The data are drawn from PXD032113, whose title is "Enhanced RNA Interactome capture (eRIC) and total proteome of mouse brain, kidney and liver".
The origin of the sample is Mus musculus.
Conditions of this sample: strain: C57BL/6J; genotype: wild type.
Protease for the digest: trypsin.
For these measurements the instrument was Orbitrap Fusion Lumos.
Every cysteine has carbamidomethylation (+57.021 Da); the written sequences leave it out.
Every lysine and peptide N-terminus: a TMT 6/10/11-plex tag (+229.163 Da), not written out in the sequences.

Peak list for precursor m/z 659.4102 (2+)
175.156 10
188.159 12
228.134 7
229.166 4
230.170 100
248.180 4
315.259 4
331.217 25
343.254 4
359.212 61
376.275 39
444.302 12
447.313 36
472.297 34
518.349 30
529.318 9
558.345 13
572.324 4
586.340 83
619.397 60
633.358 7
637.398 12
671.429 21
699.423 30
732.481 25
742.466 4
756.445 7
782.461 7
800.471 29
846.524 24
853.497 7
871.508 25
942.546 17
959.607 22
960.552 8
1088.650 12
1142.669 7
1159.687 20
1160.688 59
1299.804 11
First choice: ELNITAAK
Certainty: firm, 99%
Other candidates: none found
Modified residues: only the fixed ones
Molecular formula: C53[13C]8H106N12[15N]2O17
Calculated monoisotopic mass: 1316.8069 Da
Precursor mass error: -0.8 ppm
Explained intensity: 78%
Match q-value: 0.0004
Protein's organism: Mus musculus
What each peak is:
* 376.275 = y1 +K
* 447.313 = y2 +A
* 518.349 = y3 +A
* 619.397 = y4 +T
* 732.481 = y5 +I
* 846.524 = y6 +N
* 959.607 = y7 +L
* 359.212 = b1 +E
* 472.297 = b2 +L
* 586.340 = b3 +N
* 699.423 = b4 +I
* 800.471 = b5 +T
* 871.508 = b6 +A
* 942.546 = b7 +A
* 782.461 = b5-H2O
* 853.497 = b6-H2O
* 331.217 = a1
* 444.302 = a2
* 558.345 = a3
* 671.429 = a4
* 228.134 = int LN
* 230.170 = intact tag